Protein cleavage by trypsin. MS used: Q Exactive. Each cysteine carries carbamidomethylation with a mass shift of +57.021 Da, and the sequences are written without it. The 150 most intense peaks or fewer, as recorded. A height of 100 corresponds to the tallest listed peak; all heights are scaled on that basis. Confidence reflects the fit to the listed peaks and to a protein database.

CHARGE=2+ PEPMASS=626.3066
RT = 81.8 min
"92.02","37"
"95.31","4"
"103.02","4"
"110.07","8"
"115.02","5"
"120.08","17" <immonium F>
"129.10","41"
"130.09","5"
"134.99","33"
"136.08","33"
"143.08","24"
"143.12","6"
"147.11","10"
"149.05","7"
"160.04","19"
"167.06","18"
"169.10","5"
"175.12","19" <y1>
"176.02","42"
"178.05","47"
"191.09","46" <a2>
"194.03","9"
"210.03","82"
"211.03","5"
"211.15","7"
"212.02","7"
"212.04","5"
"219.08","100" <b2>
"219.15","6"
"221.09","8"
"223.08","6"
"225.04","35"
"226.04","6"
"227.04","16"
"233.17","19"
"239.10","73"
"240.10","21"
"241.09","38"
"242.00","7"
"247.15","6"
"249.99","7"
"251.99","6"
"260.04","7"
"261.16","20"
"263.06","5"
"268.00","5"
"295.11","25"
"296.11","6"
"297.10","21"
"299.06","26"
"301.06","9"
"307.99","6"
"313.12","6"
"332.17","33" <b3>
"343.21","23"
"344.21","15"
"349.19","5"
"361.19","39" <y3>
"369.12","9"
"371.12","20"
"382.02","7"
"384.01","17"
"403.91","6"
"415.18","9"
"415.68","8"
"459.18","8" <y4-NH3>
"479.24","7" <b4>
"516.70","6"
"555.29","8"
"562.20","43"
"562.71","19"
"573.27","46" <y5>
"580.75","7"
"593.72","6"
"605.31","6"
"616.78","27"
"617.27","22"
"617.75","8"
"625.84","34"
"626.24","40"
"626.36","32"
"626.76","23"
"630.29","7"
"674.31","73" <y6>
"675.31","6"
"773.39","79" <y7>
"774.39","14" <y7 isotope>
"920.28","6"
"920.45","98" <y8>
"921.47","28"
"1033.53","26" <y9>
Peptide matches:
1. SMIFVTPDGER | 99%
Mods: none
Elemental formula: C54H86N14O18S
Matched intensity: 32%
Bond coverage: 7 of 10
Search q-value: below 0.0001
Neutral mass: 1250.599 Da